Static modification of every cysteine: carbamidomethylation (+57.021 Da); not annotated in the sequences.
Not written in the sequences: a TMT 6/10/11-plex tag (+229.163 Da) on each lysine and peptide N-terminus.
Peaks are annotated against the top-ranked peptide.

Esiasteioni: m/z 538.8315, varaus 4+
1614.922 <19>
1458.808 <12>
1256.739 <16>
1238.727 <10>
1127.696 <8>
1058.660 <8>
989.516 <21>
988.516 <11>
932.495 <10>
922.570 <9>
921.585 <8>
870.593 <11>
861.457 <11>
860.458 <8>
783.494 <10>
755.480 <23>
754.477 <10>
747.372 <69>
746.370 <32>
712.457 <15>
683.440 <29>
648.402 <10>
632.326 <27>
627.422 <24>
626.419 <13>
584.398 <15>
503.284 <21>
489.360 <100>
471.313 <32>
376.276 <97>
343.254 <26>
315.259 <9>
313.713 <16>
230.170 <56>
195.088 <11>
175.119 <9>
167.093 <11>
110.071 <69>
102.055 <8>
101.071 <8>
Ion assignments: 376.276 y1, 110.071 imm H, 230.170 intact tag, 471.313 b2, 343.254 b1, 1256.739 y6, 712.457 b4, 584.398 b3, 870.593 y3, 1238.727 y6-H2O, 783.494 b5, 315.259 a1, 101.071 imm Q, 1127.696 y5, 102.055 imm E
Suggested sequence: LQLQALEQEHKK
Reliability: confident, 99%
Modifications: only the fixed ones | Matched intensity: 43% | Bond coverage: 9 of 11 | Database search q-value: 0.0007 | Species: Homo sapiens | Measured neutral mass: 2151.297 Da | Order taken from the database: Q8-E9, H10-K11

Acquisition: The sample was sourced from Homo sapiens. Experimental condition: material: esophageal biopsy; multiplexed: Barrett's esophagus, paired adjacent normal and non-Barrett's control biopsies. The proteins had been digested by trypsin. The spectra were recorded on Q Exactive HF-X. The software merged each recognised isotope cluster into one peak at charge 1.